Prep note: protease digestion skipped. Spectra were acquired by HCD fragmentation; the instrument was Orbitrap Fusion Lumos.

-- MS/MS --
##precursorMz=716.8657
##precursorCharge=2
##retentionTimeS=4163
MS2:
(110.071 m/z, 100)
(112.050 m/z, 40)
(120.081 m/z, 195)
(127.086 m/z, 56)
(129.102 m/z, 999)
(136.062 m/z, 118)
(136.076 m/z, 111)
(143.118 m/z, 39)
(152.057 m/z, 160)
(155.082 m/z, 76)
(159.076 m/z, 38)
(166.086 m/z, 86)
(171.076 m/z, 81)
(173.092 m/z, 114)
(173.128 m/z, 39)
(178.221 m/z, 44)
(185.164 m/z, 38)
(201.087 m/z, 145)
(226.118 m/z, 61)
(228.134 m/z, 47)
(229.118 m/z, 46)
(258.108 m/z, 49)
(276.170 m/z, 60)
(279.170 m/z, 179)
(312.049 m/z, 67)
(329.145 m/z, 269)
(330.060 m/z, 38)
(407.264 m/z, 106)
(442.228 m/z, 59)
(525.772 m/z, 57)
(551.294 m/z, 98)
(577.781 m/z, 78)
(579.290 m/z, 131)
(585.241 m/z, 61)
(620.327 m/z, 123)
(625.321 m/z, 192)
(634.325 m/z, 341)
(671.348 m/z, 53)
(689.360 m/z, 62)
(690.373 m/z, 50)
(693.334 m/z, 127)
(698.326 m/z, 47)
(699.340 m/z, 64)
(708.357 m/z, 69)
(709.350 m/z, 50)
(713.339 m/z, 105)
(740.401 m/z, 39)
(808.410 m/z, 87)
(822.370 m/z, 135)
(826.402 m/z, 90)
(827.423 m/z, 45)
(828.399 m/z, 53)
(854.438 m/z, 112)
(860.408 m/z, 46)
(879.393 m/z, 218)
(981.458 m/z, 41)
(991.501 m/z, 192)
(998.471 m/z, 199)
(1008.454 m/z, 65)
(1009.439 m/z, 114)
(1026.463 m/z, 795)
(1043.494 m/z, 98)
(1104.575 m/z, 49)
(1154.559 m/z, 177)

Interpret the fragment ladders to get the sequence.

Since the precursor at m/z 716.8657 has charge 2+, its neutral mass is 1431.717 Da.

The y ions, taken from the C-terminus, build up from water plus a proton (19.018):
y1 166.086: +147.068 = F
y2 279.170: +113.084 = L/I
y3 407.264: +128.094 = K
y? 740.401: +333.137 = a gap that may be F + W (this step gives no order)
y? 854.438: +114.037 = N
y? 991.501: +137.063 = H
y? 1104.575: +113.074 = L/I
From the final y ion to the full peptide (MH+): 328.15 = an open gap

b ladder (N-terminus first), start = proton (1.007):
b2 201.087: +200.080 = a gap that may be A + E, or C + P (this step gives no order)
b3 329.145: +128.058 = Q
b4 442.228: +113.083 = L/I
b5 579.290: +137.062 = H
b6 693.334: +114.044 = N
b7 822.370: +129.036 = E
b8 879.393: +57.023 = G
b9 1026.463: +147.070 = F
b10 1154.559: +128.096 = K
Interval from the last b ion to the full peptide (MH+ less H2O): 260.15 = a gap that may be F + L/I (this step gives no order)

That gives <200.080>QLHNEGFKLF; these steps do not settle the rest. I and L are not distinguished.

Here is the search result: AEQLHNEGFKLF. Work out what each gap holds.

Gap 200.080 -> AE (200.080)
The peptide's calculated mass is 1431.715 Da.

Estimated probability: 99%
Ion assignments: 166.086 = y1+ +F, 279.170 = y2+ +L, 407.264 = y3+ +K, 740.401 = y6+ +EGF, 854.438 = y7+ +N, 991.501 = y8+ +H, 1104.575 = y9+ +L, 201.087 = b2+ +AE, 329.145 = b3+ +Q, 442.228 = b4+ +L, 579.290 = b5+ +H, 693.334 = b6+ +N, 822.370 = b7+ +E, 879.393 = b8+ +G, 1026.463 = b9+ +F, 1154.559 = b10+ +K, 577.781 = b10++, 634.325 = b11++ +L, 1008.454 = b9-H2O+, 1009.439 = b9-NH3+, 625.321 = b11-H2O++, 173.092 = a2+, 551.294 = a5+, 998.471 = a9+, 708.357 = precursor-NH3++, 258.108 = internal-EQ, 276.170 = internal-FK, 110.071 = immonium H, 120.081 = immonium F